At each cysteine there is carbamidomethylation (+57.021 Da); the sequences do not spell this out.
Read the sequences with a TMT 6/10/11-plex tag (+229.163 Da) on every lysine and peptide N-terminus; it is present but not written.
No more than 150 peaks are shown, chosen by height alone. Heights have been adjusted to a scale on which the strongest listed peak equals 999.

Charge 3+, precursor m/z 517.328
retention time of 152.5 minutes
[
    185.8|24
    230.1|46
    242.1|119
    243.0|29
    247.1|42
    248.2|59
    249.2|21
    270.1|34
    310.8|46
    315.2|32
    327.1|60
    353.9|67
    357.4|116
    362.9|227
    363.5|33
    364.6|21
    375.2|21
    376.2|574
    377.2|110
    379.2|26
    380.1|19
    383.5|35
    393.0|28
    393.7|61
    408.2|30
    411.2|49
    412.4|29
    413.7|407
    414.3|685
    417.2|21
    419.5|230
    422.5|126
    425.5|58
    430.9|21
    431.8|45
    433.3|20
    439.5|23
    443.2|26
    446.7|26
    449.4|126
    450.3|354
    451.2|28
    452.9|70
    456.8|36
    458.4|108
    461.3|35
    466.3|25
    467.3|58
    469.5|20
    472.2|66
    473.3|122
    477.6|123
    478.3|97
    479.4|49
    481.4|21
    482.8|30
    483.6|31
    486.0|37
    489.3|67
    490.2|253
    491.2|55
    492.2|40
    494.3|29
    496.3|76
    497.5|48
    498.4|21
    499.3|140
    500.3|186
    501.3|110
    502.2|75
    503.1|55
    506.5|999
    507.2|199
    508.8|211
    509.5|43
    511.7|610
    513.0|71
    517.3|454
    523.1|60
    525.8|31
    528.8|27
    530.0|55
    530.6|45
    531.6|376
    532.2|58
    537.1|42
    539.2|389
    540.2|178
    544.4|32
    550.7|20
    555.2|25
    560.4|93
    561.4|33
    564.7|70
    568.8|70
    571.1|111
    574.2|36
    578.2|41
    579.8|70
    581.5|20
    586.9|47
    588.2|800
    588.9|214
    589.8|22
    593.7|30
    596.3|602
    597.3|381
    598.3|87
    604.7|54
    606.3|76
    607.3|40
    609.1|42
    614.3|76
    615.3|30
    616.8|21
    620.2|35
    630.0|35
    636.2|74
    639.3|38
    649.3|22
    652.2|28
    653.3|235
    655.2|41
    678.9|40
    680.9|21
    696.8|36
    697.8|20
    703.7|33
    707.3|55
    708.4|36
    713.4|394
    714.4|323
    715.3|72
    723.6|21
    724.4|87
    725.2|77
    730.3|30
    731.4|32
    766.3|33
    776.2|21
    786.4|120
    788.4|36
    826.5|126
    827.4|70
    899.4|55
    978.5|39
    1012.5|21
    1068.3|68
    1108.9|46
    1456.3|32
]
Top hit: LLSAVLQGYK [0.99]
Formula: C67[13C]8H126N14[15N]2O18; Calculated mass: 1548.9645 Da; Share of listed intensity explained: 36%; Protein's organism: Homo sapiens; Order not shown by the fragments: L1-A4
Fragment assignments:
  315.2 a1
  357.4 b5++
  362.9 y4++
  376.2 y1
  377.2 y1 iso1
  413.7 b6++
  419.5 y5++
  477.6 b7++
  506.5 b8++
  539.2 y2
  540.2 y2 iso1
  588.2 b9++
  596.3 y3
  614.3 b4
  615.3 b4 iso1
  713.4 b5
  724.4 y4
  826.5 b6
  827.4 b6 iso1

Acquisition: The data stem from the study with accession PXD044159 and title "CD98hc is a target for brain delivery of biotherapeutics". Sample organism: Homo sapiens. Digestion of the proteins employed trypsin. Data were collected with CID fragmentation on Orbitrap Fusion. The fragment scans are low resolution (about ±0.5 m/z).